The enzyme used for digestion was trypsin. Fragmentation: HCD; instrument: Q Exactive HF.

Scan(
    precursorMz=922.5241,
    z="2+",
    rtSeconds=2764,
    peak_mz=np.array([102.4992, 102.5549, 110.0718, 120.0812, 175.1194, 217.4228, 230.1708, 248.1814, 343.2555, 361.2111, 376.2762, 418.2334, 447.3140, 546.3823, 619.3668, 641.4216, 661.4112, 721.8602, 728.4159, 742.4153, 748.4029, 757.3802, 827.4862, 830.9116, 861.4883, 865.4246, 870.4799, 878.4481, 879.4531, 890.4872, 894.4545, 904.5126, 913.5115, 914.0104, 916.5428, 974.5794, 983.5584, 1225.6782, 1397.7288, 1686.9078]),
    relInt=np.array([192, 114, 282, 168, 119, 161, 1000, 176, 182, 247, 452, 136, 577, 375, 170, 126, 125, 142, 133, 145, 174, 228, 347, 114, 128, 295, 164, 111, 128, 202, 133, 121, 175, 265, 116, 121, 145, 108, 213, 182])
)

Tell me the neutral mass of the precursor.
Subtract 1.00728 from the m/z and multiply the result by 2: 1843.034 Da.

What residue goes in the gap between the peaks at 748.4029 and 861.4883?
Observed difference: 113.0854. Matching residue: leucine or isoleucine (L/I). Residue mass: 113.0841.

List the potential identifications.
(tmt)-MGPNLQLIEGDAK(tmt)
Conf.: very strong

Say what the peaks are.
376.28 -> y1, 447.31 -> y2, 619.37 -> y4, 748.40 -> y5, 861.49 -> y6, 974.58 -> y7, 361.21 -> b1, 418.23 -> b2, 742.42 -> b5, 870.48 -> b6, 983.56 -> b7, 1225.68 -> b9, 1397.73 -> b11, 913.51 -> prec-H2O++, 914.01 -> prec-NH3++, 230.17 -> intact tag